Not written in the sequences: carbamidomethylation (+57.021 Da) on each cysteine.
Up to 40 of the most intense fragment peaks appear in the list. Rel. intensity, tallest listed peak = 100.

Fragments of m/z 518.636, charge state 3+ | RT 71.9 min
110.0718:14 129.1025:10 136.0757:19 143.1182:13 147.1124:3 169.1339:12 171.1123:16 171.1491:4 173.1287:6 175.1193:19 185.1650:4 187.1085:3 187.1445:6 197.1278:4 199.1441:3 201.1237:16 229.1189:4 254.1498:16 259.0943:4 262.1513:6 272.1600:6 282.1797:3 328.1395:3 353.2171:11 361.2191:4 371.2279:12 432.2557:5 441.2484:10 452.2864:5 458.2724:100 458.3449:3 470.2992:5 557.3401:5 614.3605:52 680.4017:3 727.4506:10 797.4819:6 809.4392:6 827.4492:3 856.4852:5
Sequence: VATVVVEELGVPVSR
Posterior probability: 0.99
PTMs: none
Chemical formula: C69H120N18O22
Monoisotopic mass: 1552.8825 Da
Explained intensity: 83%
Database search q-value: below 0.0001
Observed mass: 1552.886 Da
Order taken from the database: V1-A2, V6-E7
Fragment matches:
110.0718 14 ?
129.1025 10 ?
136.0757 19 ?
143.1182 13 a2
147.1124 3 ?
169.1339 12 int. VP-28
171.1123 16 b2
171.1491 4 int. VV-28
173.1287 6 int. TV-28
175.1193 19 y1
185.1650 4 ?
187.1085 3 int. VS
187.1445 6 ?
197.1278 4 int. VP
199.1441 3 int. VV
201.1237 16 int. TV
229.1189 4 int. VE
254.1498 16 b3-18
259.0943 4 int. EE
262.1513 6 y2
272.1600 6 b3
282.1797 3 ?
328.1395 3 ?
353.2171 11 b4-18
361.2191 4 y3
371.2279 12 b4
432.2557 5 ?
441.2484 10 y4-17
452.2864 5 b5-18
458.2724 100 y4
458.3449 3 ?
470.2992 5 b5
557.3401 5 y5
614.3605 52 y6
680.4017 3 b7-18
727.4506 10 y7
797.4819 6 ?
809.4392 6 b8-18
827.4492 3 b8
856.4852 5 y8

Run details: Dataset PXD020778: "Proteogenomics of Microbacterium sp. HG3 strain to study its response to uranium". Derived from Microbacterium sp. enzyme=trypsin. The data come from Q Exactive HF.